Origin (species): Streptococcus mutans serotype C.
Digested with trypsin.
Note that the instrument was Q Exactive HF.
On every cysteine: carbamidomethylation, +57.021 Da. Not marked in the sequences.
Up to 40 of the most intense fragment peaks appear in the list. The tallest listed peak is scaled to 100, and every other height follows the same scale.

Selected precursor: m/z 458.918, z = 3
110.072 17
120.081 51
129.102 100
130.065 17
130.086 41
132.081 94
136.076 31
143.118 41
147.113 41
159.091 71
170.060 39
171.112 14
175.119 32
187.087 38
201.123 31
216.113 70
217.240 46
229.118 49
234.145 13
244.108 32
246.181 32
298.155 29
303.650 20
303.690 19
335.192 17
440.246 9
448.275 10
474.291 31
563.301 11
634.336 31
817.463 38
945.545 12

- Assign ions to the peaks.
  y1-H2O (129.10), y1-NH3 (130.09), y1 (147.11), immonium W (159.09), a2 (216.11), b2 (244.11), y2 (246.18), y4 (474.29), y7 (817.46), y8 (945.55)

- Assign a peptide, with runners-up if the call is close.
  GWWKETIDIVK
P(correct): 98%
Another precursor seems to contribute: AVVELAGVADITSK, 3+, precursor 458.26. Ions: b2 (171.11), y2 (234.15), y3 (335.19), y4 (448.28), y5 (563.30), y6 (634.34)